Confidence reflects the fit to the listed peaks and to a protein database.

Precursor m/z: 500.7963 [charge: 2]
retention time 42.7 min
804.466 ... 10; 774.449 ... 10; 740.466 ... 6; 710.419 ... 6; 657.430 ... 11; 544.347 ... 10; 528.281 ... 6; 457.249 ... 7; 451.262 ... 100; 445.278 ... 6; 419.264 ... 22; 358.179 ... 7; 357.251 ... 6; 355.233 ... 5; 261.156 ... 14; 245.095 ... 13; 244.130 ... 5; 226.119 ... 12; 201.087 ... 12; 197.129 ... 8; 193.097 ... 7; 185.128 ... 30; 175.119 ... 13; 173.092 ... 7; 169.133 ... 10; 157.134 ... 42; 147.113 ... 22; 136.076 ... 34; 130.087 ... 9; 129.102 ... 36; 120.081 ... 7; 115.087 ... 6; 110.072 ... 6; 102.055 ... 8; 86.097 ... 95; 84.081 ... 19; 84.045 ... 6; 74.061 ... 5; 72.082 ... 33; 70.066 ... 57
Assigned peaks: immonium P at 70.066; immonium V at 72.082; immonium K-NH3 at 84.081; immonium L/I at 86.097; y1-H2O at 129.102; y1-NH3 at 130.087; y1 at 147.113; internal-AI-CO at 157.134; a2 at 169.133; internal-AI at 185.128; b2 at 197.129; y2-NH3 at 244.130; internal-PM(+15.99) at 245.095; y2 at 261.156; internal-PM(+15.99)I at 358.179; y8-CH4SO++ at 419.264; y4 at 445.278; y8++ at 451.262; b4 at 457.249; y5 at 544.347; y6 at 657.430; y7-CH4SO at 740.466; y7 at 804.466
Top hit: VPM(+15.99)IVAINK
Posterior probability: 99%
Mods: oxidation on M3
Formula: C45H81N11O12S
Theoretical neutral mass: 999.5787 Da
Precursor error: -0.6 ppm
Bonds covered: 7 of 8
Neutral mass: 999.578 Da
Residues the ladder does not order: A6-I7

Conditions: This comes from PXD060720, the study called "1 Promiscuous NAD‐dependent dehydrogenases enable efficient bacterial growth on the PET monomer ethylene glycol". The sample under study is from Paracoccus denitrificans SD1. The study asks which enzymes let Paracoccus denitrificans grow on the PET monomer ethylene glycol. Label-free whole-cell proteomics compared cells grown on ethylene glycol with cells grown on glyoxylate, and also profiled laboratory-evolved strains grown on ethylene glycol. The protease used was trypsin. Measured on Orbitrap Exploris 480 (HCD).